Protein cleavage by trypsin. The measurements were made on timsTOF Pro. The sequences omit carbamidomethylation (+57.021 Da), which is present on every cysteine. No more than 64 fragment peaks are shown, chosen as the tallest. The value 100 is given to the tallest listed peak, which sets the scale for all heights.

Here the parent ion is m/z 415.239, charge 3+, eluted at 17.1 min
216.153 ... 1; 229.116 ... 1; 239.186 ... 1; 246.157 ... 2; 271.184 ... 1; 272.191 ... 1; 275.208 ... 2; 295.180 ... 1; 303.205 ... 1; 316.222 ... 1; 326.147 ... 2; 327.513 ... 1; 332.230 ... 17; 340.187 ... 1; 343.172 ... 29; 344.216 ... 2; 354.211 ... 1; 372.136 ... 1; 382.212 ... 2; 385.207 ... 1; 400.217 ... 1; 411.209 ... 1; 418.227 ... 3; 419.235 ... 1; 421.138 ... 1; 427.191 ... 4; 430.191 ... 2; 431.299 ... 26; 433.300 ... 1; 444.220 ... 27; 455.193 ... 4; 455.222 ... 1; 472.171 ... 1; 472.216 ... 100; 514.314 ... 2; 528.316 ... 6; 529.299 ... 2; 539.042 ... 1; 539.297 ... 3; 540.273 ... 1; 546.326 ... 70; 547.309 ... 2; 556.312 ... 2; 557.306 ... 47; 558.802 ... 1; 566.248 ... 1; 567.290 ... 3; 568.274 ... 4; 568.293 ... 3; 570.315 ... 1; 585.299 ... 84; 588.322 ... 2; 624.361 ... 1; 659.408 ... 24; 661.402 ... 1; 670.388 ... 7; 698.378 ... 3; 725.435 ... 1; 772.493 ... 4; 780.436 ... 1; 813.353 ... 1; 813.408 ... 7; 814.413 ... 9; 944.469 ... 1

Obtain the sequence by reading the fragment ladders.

Since the precursor at m/z 415.239 has charge 3+, its neutral mass is 1242.695 Da.

y ions: C-terminus first, starting mass water plus a proton (19.018):
y2 275.208: +256.190 = a mass that would fit K + K
y3 332.230: +57.022 = G
y4 431.299: +99.069 = V
y5 546.326: +115.027 = D
y6 659.408: +113.082 = L/I
y7 772.493: +113.085 = L/I
End of the y ladder to MH+: 471.21 = an unread stretch

The b ions, taken from the N-terminus, build up from a proton (1.007):
b(n) 343.172: +342.165 = tentatively R + W, order unknown
b(n) 472.216: +129.044 = E
b(n) 585.299: +113.083 = L/I
b(n) 698.378: +113.079 = L/I
b(n) 813.408: +115.030 = D

Result: [gap 342.165]ELLDVG[gap 256.190], incomplete where a mass is shown. Leu and Ile weigh the same, so both are written L.

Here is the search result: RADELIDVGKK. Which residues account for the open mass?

342.165 Da is RAD, whose residues add up to 342.165.
256.190 Da is KK, whose residues add up to 256.190.
The peptide's calculated mass is 1242.693 Da.

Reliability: very strong
Peak assignments: {"472.216": "b4", "585.299": "b5", "546.326": "y5", "557.306": "a5", "343.172": "b3", "444.220": "a4", "431.299": "y4", "659.408": "y6", "332.230": "y3", "670.388": "a6", "813.408": "b7", "528.316": "y5-H2O", "772.493": "y7", "568.274": "b5-NH3", "455.193": "b4-NH3", "698.378": "b6", "567.290": "b5-H2O", "529.299": "y5-NH3", "275.208": "y2", "326.147": "b3-NH3", "400.217": "int DVGK", "385.207": "int IDVG", "216.153": "y4++", "229.116": "int ID"}